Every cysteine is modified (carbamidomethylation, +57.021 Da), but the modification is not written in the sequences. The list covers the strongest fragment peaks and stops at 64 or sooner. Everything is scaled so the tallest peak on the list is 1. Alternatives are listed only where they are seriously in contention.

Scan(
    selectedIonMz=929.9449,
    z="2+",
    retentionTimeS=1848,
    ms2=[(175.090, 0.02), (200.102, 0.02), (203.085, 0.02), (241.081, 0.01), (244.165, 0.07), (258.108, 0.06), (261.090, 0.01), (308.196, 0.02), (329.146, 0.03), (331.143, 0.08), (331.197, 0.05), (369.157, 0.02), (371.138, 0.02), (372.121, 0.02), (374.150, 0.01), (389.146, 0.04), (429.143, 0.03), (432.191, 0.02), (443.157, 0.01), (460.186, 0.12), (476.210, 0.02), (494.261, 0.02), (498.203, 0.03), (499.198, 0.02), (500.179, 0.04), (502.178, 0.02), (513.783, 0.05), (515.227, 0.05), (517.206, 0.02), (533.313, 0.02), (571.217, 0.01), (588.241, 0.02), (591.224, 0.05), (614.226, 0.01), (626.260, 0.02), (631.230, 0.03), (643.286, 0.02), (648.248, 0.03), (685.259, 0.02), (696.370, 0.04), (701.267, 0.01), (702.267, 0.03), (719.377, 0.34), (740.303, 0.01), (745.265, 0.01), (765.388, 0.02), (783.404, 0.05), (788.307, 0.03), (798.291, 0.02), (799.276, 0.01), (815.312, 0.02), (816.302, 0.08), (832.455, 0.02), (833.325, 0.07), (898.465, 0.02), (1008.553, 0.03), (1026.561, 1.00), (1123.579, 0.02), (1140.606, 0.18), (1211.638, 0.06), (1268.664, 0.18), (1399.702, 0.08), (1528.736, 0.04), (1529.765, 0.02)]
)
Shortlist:
  MAQEMGANPPLPGAYSPK: high, 99%
Monoisotopic mass: 1857.8753 Da
Cleavages seen: 12 of 17
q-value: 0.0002
Observed mass: 1857.875 Da
Residues whose order the peaks leave open: M1-A2, P12-A14, P17-K18
Interpreted peaks: 1026.56 is y10 | 719.38 is y7 | 1268.66 is y13 | 1140.61 is y11 | 460.19 is b4 | 1399.70 is y14 | 331.14 is b3 | 816.30 is b8-NH3 | 833.33 is b8 | 244.17 is y2 | 258.11 is QE internal | 1211.64 is y12 | 591.22 is b5 | 331.20 is y3 | 513.78 is y10^2+ | 389.15 is QEM internal | 1528.74 is y15 | 329.15 is AQE internal | 648.25 is b6 | 1008.55 is y10-H2O | 371.14 is QEM-H2O internal | 308.20 is PPL internal | 832.46 is y8 | 476.21 is PGAYS internal | 815.31 is b8-H2O | 200.10 is AQ internal | 494.26 is y4 | 1123.58 is y11-NH3 | 175.09 is a2 | 203.09 is b2 | 432.19 is a4 | 701.27 is b7-H2O | 443.16 is b4-NH3 | 261.09 is EM internal | 374.15 is MGAN internal

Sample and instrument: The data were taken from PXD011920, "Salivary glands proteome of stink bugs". The sample: material: salivary glands (mature females); extract: soluble protein, trypsin digest. Protein digestion was performed with trypsin. Spectrometer: Q Exactive Plus.